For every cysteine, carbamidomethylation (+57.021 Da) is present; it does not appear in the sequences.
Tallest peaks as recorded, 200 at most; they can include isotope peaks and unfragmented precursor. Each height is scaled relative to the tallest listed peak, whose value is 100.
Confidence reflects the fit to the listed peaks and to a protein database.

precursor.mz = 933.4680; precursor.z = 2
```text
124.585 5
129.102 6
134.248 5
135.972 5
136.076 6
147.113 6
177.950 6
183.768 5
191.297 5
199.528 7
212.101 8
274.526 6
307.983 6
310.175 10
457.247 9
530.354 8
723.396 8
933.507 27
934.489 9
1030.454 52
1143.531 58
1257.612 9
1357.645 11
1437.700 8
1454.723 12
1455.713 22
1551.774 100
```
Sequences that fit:
* LSGGPPTLINQDDTFYK - secure
Mass error: +0.4 ppm; Share of listed intensity explained: 74%; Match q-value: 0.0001; Taxon: Trichoplusia ni
Labelled peaks: 129.102 y(1)-H2O | 136.076 Imm-Y | 147.113 y(1) | 310.175 y(2) | 457.247 y(3) | 723.396 b(8) | 1030.454 y(8) | 1143.531 y(9) | 1357.645 y(11) | 1437.700 y(12)-NH3 | 1454.723 y(12) | 1455.713 y(12) 13C | 1551.774 y(13)

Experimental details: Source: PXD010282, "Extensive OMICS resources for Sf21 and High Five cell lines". Organisms in this study: Spodoptera frugiperda and Trichoplusia ni. Experimental condition: strain: High Five; material: cells; extract: tryptic peptides, high pH reversed-phase prefractionated; method: MaxQuant Andromeda peak list, HCD FTMS. Proteins were digested with trypsin. Multiply charged fragments may be listed at their singly charged m/z, since the data were charge-deconvoluted.